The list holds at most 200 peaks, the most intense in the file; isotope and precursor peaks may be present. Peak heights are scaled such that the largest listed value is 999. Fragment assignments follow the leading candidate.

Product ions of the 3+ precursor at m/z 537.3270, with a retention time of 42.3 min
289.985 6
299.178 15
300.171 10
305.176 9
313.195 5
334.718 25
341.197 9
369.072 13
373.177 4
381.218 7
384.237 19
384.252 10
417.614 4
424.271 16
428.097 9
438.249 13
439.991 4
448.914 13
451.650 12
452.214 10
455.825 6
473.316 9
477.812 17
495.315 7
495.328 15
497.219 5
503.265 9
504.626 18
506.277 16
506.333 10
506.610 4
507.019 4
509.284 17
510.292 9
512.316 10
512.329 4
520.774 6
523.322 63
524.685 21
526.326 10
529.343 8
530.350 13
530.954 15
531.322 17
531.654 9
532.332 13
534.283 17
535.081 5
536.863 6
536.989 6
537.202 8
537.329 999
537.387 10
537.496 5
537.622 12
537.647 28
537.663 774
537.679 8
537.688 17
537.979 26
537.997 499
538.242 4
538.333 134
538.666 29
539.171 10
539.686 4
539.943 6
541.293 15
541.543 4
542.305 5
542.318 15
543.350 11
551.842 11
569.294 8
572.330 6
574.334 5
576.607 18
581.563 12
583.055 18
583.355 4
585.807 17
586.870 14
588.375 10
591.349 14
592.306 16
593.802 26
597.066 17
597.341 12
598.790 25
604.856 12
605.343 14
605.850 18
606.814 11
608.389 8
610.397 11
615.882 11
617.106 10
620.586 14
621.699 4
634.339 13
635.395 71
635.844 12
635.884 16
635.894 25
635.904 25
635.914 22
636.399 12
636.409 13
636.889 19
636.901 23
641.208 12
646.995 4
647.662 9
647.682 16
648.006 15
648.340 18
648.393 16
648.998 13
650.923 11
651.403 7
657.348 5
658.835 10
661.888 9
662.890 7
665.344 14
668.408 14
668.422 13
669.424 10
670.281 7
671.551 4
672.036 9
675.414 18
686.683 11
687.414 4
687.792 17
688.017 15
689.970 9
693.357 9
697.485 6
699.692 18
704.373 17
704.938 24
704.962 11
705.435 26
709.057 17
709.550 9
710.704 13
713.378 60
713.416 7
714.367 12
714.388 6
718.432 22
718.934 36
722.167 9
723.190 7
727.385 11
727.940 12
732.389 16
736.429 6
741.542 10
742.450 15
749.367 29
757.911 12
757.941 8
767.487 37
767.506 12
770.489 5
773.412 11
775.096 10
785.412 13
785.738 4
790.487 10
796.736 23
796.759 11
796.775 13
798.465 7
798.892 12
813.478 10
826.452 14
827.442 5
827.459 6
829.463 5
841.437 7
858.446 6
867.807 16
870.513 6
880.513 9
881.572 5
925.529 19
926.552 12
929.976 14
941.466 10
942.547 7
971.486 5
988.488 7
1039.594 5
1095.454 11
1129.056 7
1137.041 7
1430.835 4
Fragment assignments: 529.343: y4, 477.812: y8^2, 586.870: y10^2 +AF, 635.395: y11^2 +P, 341.197: b3 +[+42.0106]-AAR, 438.249: b4 +P, 509.284: b5 +A, 713.378: b7 +FG, 826.452: b8 +I, 925.529: b9 +V, 605.343: b11^2 +RQ, 661.888: b12^2 +L, 718.432: b13^2 +L, 512.316: y4-NH3, 668.422: y5-NH3, 334.718: y5-NH3^2, 767.487: y6-NH3, 384.252: y6-NH3^2, 704.938: y12-NH3^2, 313.195: a3, 798.465: a8, 531.322: precursor-H2O^3, 537.329: precursor^3, 384.237: internal VRQ, 510.292: b5+i, 531.654: precursor-H2O^3+i, 605.850: b11^2+i, 635.894: y11^2+i, 636.399: y11^2+2i, 669.424: y5-NH3+i, 705.435: y12-NH3^2+i, 714.388: b7+i, 718.934: b13^2+i, 827.459: b8+i
Possible sequences: {"[+42.0106]-AARPAFGIVRQLLR": 0.99}
Mods: acetylation on the N-terminus; Chemical formula: C73H124N24O17; Theoretical neutral mass: 1608.9576 Da; Precursor error: +1.0 ppm; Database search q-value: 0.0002; Organism: Mus musculus; Precursor neutral mass: 1608.959 Da; Order not fixed by the main ion series: A1-R3

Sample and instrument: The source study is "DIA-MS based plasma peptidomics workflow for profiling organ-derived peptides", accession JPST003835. The specimen is from Mus musculus. Conditions of this sample: material: liver; extract: endogenous peptide extract. No digest: the peptides were measured without adding a protease. Source instrument: timsTOF HT.